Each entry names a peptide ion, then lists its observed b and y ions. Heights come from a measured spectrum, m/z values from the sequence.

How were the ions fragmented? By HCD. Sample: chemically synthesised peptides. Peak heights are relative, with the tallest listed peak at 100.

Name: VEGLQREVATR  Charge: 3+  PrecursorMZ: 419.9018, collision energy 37
175.119	38	y1
229.118	11	b2
276.167	5	y2
286.140	2	b3
347.204	18	y3
366.212	4	y6 2+
430.241	7	y7 2+
446.272	16	y4
486.783	5	y8 2+
515.294	100	y9 2+
575.315	20	y5
579.815	73	y10 2+
683.383	4	b6
812.426	5	b7

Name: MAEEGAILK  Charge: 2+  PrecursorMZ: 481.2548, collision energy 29
147.113	11	y1
203.085	48	b2
260.197	20	y2
332.127	11	b3
373.281	11	y3
444.318	3	y4
501.340	27	y5
589.229	2	b6
630.382	37	y6
759.425	92	y7
830.462	100	y8

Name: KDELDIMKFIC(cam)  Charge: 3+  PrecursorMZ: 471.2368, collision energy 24
179.048	83	y1
244.129	3	b2
292.133	7	y2
301.145	3	b5 2+
349.672	12	y5 2+
373.172	8	b3
406.214	9	y6 2+
439.201	7	y3
486.256	14	b4
487.255	4	b8 2+
560.789	27	b9 2+
567.296	47	y4
601.283	100	b5
617.331	40	b10 2+
698.336	68	y5
714.367	39	b6
811.420	7	y6
845.407	9	b7
926.447	1	y7
973.502	7	b8
1120.571	3	b9

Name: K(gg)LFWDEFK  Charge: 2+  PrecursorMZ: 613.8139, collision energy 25
147.113	12	y1
294.181	21	y2
356.229	28	b2
423.224	8	y3
503.298	21	b3
538.251	13	y4
689.377	7	b4
724.330	28	y5
804.404	8	b5
871.398	100	y6
933.446	17	b6
984.483	18	y7
1080.515	11	b7

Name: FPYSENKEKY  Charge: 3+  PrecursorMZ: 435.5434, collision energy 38
182.081	71	y1
245.128	21	b2
284.160	3	y4 2+
310.176	69	y2
341.182	6	y5 2+
439.219	29	y3
449.219	34	y7 2+
530.751	15	y8 2+
567.314	40	y4
579.277	6	y9 2+
681.357	41	y5
810.399	23	y6
897.431	100	y7
1060.495	29	y8

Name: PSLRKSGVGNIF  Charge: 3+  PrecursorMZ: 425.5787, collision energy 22
166.086	100	y1
185.092	2	b2
279.170	5	y2
413.251	2	b8 2+
441.761	3	b9 2+
454.277	1	b4
498.783	93	b10 2+
555.325	100	b11 2+

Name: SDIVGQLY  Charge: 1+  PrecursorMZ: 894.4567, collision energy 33
182.081	16	y1
203.066	7	b2
295.165	23	y2
316.150	100	b3
415.219	30	b4
423.224	2	y3
472.240	10	b5
480.245	2	y4
579.314	2	y5
600.299	18	b6
713.383	9	b7

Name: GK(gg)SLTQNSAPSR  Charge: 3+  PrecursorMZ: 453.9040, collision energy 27
175.119	7	y1
180.106	11	y3 2+
262.151	4	y2
300.167	9	b2
301.169	6	b5 2+
359.204	100	y3
365.198	4	b6 2+
387.199	5	b3
430.241	39	y4
430.715	3	y8 2+
465.736	7	b8 2+
500.283	11	b4
517.273	43	y5
601.330	9	b5
631.316	49	y6
729.389	11	b6
759.374	3	y7
843.432	3	b7

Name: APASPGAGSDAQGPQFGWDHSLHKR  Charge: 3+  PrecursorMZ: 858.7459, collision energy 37
169.097	89	b2
175.119	51	y1
240.134	36	b3
303.214	20	y2
327.166	29	b4
389.228	12	y6 2+
440.273	30	y3
446.741	4	y7 2+
539.781	3	y8 2+
552.278	4	b7
553.357	18	y4
568.291	4	y9 2+
640.389	37	y5
641.826	8	y10 2+
705.855	3	y11 2+
754.381	11	y12 2+
777.448	100	y6
782.892	25	y13 2+
811.358	5	b10
882.440	17	y15 2+
892.475	23	y7
939.953	5	y16 2+
983.469	6	y17 2+
1011.980	7	y18 2+
1047.499	5	y19 2+
1067.983	5	b22 2+
1076.009	10	y20 2+
1078.554	13	y8
1124.536	24	y21 2+
1135.576	46	y9
1168.052	4	y22 2+
1203.570	4	y23 2+
1282.644	24	y10
1410.703	3	y11
1507.755	14	y12
1564.777	22	y13
1692.835	3	y14

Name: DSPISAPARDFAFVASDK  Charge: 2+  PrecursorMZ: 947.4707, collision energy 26
147.113	9	y1
262.140	10	y2
300.119	2	b3
349.172	18	y3
413.203	5	b4
420.209	26	y4
500.235	2	b5
519.277	9	y5
571.272	2	b6
614.801	2	b12 2+
662.338	5	y12 2+
666.346	6	y6
688.336	6	b13 2+
737.870	5	b14 2+
741.373	6	y14 2+
773.388	2	b15 2+
816.904	2	b16 2+
846.441	25	y16 2+
874.418	2	b17 2+
884.451	7	y8
889.957	100	y17 2+
895.463	2	b9
1010.490	8	b10
1228.596	9	b12
1323.669	9	y12
1375.664	10	b13
1474.733	14	b14
1481.738	2	y14
1545.770	8	b15
1747.829	5	b17

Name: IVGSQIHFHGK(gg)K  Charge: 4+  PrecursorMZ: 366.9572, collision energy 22
147.113	6	y1
213.160	16	b2
365.703	6	y5 2+
370.205	4	y8 3+
399.216	26	y9 3+
418.223	71	y10 3+
434.233	24	y6 2+
446.272	7	y3
451.246	27	y11 3+
490.775	37	y7 2+
554.804	23	y8 2+
583.331	6	y4
598.320	44	y9 2+
626.831	100	y10 2+
730.399	4	y5

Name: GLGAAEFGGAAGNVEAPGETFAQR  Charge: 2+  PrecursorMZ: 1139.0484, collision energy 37
171.113	10	b2
175.119	26	y1
228.134	21	b3
299.171	10	b4
303.178	8	y2
370.208	7	b5
374.215	12	y3
499.251	6	b6
521.283	12	y4
622.331	31	y5
646.320	3	b7
703.341	2	b8
751.373	5	y6
760.362	2	b9
808.395	8	y7
831.400	2	b10
905.448	100	y8
959.458	7	b12
976.485	55	y9
1105.527	31	y10
1204.596	14	y11
1301.612	3	b15
1318.639	8	y12
1375.660	29	y13
1446.697	24	y14
1517.734	8	y15
1574.756	11	y16
1631.777	23	y17
1778.846	10	y18
1907.888	2	y19

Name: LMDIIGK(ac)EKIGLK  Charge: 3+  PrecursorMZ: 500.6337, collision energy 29
147.113	11	y1
159.113	1	y3 2+
245.132	11	b2
260.197	4	y2
317.218	5	y3
360.159	16	b3
430.302	2	y4
457.787	19	y8 2+
473.243	2	b4
514.329	39	y9 2+
558.397	5	y5
570.871	15	y10 2+
628.385	100	y11 2+
687.440	9	y6
693.905	45	y12 2+
857.545	3	y7
914.567	29	y8
1027.651	12	y9